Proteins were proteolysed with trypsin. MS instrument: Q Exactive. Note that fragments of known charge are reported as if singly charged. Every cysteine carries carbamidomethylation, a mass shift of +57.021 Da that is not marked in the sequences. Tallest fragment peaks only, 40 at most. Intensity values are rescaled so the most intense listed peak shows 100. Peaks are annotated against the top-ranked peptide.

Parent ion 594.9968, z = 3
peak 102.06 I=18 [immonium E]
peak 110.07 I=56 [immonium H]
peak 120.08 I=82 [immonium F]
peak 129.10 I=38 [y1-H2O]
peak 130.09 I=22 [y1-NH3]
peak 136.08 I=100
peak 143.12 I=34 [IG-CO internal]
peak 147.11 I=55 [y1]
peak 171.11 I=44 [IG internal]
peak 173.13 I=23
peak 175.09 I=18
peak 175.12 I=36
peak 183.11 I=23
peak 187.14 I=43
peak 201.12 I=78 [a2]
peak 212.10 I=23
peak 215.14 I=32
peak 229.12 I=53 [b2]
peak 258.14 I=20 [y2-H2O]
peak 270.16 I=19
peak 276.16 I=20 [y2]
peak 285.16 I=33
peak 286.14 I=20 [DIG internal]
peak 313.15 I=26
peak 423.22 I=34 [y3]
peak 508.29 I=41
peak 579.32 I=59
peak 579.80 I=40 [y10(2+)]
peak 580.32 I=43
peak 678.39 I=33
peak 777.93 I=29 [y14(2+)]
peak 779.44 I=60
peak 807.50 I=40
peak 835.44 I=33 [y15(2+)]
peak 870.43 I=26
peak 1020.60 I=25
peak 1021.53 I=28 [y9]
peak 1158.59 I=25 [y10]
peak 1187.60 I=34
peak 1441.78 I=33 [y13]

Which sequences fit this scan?
IDIGLLHGNSQVIFEK (almost certain, 99%)

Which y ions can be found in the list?
y1, y2, y3, y9, y10, y13, y14 and y15.

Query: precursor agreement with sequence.
We calculate m/z 594.9965, so the error is +0.6 ppm.